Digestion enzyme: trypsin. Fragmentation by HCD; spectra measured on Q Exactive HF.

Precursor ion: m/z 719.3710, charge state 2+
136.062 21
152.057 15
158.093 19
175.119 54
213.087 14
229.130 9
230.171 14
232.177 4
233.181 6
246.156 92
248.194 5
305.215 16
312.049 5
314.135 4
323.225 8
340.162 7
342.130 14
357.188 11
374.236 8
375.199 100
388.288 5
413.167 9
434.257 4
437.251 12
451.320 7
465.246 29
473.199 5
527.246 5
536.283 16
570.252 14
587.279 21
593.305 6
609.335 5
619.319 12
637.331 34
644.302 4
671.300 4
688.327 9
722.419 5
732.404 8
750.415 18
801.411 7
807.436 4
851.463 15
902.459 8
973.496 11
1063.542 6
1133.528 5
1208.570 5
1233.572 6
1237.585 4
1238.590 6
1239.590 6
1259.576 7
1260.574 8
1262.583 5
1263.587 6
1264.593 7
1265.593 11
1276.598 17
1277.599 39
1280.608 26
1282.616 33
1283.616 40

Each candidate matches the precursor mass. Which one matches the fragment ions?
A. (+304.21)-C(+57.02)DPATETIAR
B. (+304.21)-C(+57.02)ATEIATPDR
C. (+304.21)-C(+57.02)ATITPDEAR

C: (+304.21)-C(+57.02)ATITPDEAR. In terms of matched b and y ions, the counts are 4 for A, 7 for B and 14 for C.

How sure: 99%
Interpreted peaks:
y(3) 375.199
y(2) 246.156
y(1) 175.119
b(3) 637.331
b(1) 465.246
y(5) 587.279
y(1)-NH3 158.093
b(4) 750.415
b(2) 536.283
whole tag 305.215
b(5) 851.463
int PD 213.087
y(5)-NH3 570.252
int PDE 342.130
b(3)-H2O 619.319
a(1) 437.251
y(3)-H2O 357.188
y(9) 973.496
y(2)-NH3 229.130
y(6) 688.327
int PDEA 413.167
b(4)-H2O 732.404
y(8) 902.459
y(7) 801.411
b(7) 1063.542
a(3) 609.335
y(4)-NH3 473.199
a(4) 722.419
int TPD 314.135
y(6)-NH3 671.300